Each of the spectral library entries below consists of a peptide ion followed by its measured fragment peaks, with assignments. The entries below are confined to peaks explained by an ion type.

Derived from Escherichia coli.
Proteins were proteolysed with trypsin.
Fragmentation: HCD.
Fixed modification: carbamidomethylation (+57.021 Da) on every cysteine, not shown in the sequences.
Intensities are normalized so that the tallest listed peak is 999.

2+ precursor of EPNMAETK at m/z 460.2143
x=209.093 y=437 [b2-H2O]
x=248.161 y=800 [y2]
x=323.134 y=999 [b3-H2O]
x=359.192 y=345 [y3-H2O]
x=377.201 y=253 [y3]
x=430.236 y=188 [y4-H2O]
x=448.241 y=675 [y4]
x=579.286 y=413 [y5]
x=693.328 y=374 [y6]
How sure: 99%

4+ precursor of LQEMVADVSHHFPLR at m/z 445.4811
x=175.119 y=372 [y1]
x=187.072 y=78 [AD internal]
x=187.108 y=149 [VS internal]
x=225.098 y=166 [SH internal]
x=225.123 y=82 [b2-NH3]
x=242.149 y=459 [b2]
x=258.109 y=114 [QE internal]
x=286.138 y=104 [VAD internal]
x=335.195 y=119 [y5²⁺]
x=354.166 y=66 [b3-NH3]
x=371.192 y=795 [b3]
x=385.256 y=488 [y3]
x=389.147 y=92 [QEM internal]
x=403.722 y=268 [y6²⁺]
x=447.241 y=396 [y7²⁺]
x=496.775 y=510 [y8²⁺]
x=502.231 y=291 [b4]
x=532.325 y=580 [y4]
x=545.281 y=67 [y9-H2O²⁺]
x=545.781 y=88 [y9-NH3²⁺]
x=554.288 y=801 [y9²⁺]
x=580.799 y=84 [y10-H2O²⁺]
x=589.806 y=999 [y10²⁺]
x=639.345 y=235 [y11²⁺]
x=669.388 y=782 [y5]
x=806.440 y=116 [y6]
x=893.468 y=172 [y7]
How sure: 99%

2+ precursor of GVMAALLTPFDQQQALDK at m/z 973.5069
x=256.166 y=35 [AAL internal]
x=262.141 y=58 [y2]
x=274.121 y=70 [MAA internal]
x=288.138 y=105 [b3]
x=387.206 y=51 [MAAL internal]
x=402.217 y=101 [a5]
x=430.212 y=234 [b5]
x=446.263 y=55 [y4]
x=515.302 y=104 [a6]
x=543.297 y=248 [b6]
x=574.320 y=65 [y5]
x=595.296 y=44 [y10²⁺]
x=656.384 y=74 [b7]
x=702.378 y=52 [y6]
x=739.424 y=43 [b8-H2O]
x=744.331 y=61 [PFDQQQ internal]
x=757.433 y=65 [b8]
x=813.404 y=47 [y7-NH3]
x=830.438 y=108 [y7]
x=945.468 y=69 [y8]
x=1092.536 y=49 [y9]
x=1189.586 y=999 [y10]
x=1272.615 y=41 [y11-H2O]
x=1290.633 y=566 [y11]
x=1403.719 y=301 [y12]
x=1516.803 y=131 [y13]
x=1587.830 y=63 [y14]
How sure: 99%

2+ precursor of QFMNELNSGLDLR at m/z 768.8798
x=171.113 y=120 [GL internal]
x=175.119 y=428 [y1]
x=226.083 y=97 [NE-H2O internal]
x=244.093 y=220 [NE internal]
x=246.092 y=123 [MN internal]
x=248.139 y=499 [a2]
x=258.122 y=176 [b2-H2O]
x=259.108 y=99 [b2-NH3]
x=276.134 y=307 [b2]
x=288.203 y=999 [y2]
x=390.146 y=139 [b3-NH3]
x=403.231 y=106 [y3]
x=407.176 y=150 [b3]
x=504.195 y=115 [b4-NH3]
x=573.338 y=247 [y5]
x=632.253 y=111 [b5-H2O]
x=633.233 y=356 [b5-NH3]
x=660.368 y=469 [y6]
x=757.384 y=181 [y7-NH3]
x=759.876 y=532 [prec-H2O²⁺]
x=774.412 y=790 [y7]
x=887.498 y=682 [y8]
x=998.533 y=96 [y9-H2O]
x=1016.538 y=342 [y9]
x=1113.564 y=121 [y10-NH3]
x=1130.581 y=646 [y10]
x=1231.544 y=174 [b11-H2O]
x=1261.624 y=694 [y11]
How sure: 99%